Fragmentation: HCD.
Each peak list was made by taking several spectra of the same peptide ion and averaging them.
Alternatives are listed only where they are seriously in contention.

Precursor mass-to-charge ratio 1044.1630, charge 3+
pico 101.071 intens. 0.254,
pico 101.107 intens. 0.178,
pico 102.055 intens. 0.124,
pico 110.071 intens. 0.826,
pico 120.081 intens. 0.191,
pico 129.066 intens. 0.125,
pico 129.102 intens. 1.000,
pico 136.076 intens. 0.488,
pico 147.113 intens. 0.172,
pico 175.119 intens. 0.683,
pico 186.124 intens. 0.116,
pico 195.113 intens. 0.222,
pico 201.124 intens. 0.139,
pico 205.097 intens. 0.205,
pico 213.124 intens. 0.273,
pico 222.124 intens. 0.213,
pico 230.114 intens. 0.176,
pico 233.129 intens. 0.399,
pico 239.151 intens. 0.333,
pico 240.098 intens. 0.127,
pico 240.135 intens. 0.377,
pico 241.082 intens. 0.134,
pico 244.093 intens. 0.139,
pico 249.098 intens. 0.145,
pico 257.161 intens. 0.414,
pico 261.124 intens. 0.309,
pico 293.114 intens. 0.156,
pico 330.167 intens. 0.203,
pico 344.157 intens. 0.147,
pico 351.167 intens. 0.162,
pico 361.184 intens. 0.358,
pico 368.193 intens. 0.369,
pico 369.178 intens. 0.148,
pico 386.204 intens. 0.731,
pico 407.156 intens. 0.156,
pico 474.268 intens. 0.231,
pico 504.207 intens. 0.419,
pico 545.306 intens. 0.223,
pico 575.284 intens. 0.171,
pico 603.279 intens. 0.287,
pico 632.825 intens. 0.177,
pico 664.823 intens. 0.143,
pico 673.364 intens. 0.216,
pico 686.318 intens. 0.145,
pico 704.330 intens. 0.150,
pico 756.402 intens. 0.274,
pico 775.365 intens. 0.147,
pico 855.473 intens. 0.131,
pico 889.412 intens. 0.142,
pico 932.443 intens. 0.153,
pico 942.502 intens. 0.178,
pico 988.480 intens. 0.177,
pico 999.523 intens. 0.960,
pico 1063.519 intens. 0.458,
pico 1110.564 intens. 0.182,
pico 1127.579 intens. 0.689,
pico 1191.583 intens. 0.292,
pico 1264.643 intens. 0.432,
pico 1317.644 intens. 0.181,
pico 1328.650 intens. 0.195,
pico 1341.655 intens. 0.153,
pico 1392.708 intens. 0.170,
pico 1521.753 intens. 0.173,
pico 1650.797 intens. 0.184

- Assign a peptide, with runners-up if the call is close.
  KQEPYENVTLDVEEQHQGSVM[Oxidation]QALGER 0.99

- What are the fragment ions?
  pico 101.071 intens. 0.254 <imm. Q>,
pico 101.107 intens. 0.178 <a1+>,
pico 102.055 intens. 0.124 <imm. E>,
pico 110.071 intens. 0.826 <imm. H>,
pico 120.081 intens. 0.191 <b2-H2O++>,
pico 129.066 intens. 0.125 <?>,
pico 129.102 intens. 1.000 <?>,
pico 136.076 intens. 0.488 <imm. Y>,
pico 147.113 intens. 0.172 <?>,
pico 175.119 intens. 0.683 <y1+>,
pico 186.124 intens. 0.116 <?>,
pico 195.113 intens. 0.222 <?>,
pico 201.124 intens. 0.139 <internal VT>,
pico 205.097 intens. 0.205 <?>,
pico 213.124 intens. 0.273 <?>,
pico 222.124 intens. 0.213 <?>,
pico 230.114 intens. 0.176 <?>,
pico 233.129 intens. 0.399 <b4-H2O++>,
pico 239.151 intens. 0.333 <b2-H2O+>,
pico 240.098 intens. 0.127 <?>,
pico 240.135 intens. 0.377 <b2-NH3+>,
pico 241.082 intens. 0.134 <?>,
pico 244.093 intens. 0.139 <internal EN>,
pico 249.098 intens. 0.145 <?>,
pico 257.161 intens. 0.414 <b2+>,
pico 261.124 intens. 0.309 <internal PY>,
pico 293.114 intens. 0.156 <internal YE>,
pico 330.167 intens. 0.203 <internal TLD>,
pico 344.157 intens. 0.147 <y3-NH3+>,
pico 351.167 intens. 0.162 <?>,
pico 361.184 intens. 0.358 <y3+>,
pico 368.193 intens. 0.369 <b3-H2O+>,
pico 369.178 intens. 0.148 <b3-NH3+>,
pico 386.204 intens. 0.731 <b3+>,
pico 407.156 intens. 0.156 <internal YEN>,
pico 474.268 intens. 0.231 <y4+>,
pico 504.207 intens. 0.419 <internal PYEN>,
pico 545.306 intens. 0.223 <y5+>,
pico 575.284 intens. 0.171 <?>,
pico 603.279 intens. 0.287 <internal PYENV>,
pico 632.825 intens. 0.177 <y12-CH4SO++>,
pico 664.823 intens. 0.143 <y12++>,
pico 673.364 intens. 0.216 <y6+>,
pico 686.318 intens. 0.145 <?>,
pico 704.330 intens. 0.150 <internal PYENVT>,
pico 756.402 intens. 0.274 <y7-CH4SO+>,
pico 775.365 intens. 0.147 <b6+>,
pico 855.473 intens. 0.131 <y8-CH4SO+>,
pico 889.412 intens. 0.142 <b7+>,
pico 932.443 intens. 0.153 <?>,
pico 942.502 intens. 0.178 <y9-CH4SO+>,
pico 988.480 intens. 0.177 <b8+>,
pico 999.523 intens. 0.960 <y10-CH4SO+>,
pico 1063.519 intens. 0.458 <y10+>,
pico 1110.564 intens. 0.182 <?>,
pico 1127.579 intens. 0.689 <y11-CH4SO+>,
pico 1191.583 intens. 0.292 <y11+>,
pico 1264.643 intens. 0.432 <y12-CH4SO+>,
pico 1317.644 intens. 0.181 <b11+>,
pico 1328.650 intens. 0.195 <y12+>,
pico 1341.655 intens. 0.153 <?>,
pico 1392.708 intens. 0.170 <y13-CH4SO+>,
pico 1521.753 intens. 0.173 <y14-CH4SO+>,
pico 1650.797 intens. 0.184 <y15-CH4SO+>

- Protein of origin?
  Large ribosomal subunit assembly factor BipA (bipA, P0DTT0), residues 396 to 422.

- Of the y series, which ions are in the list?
  y1, y3, y4, y5, y6, y10, y11 and y12.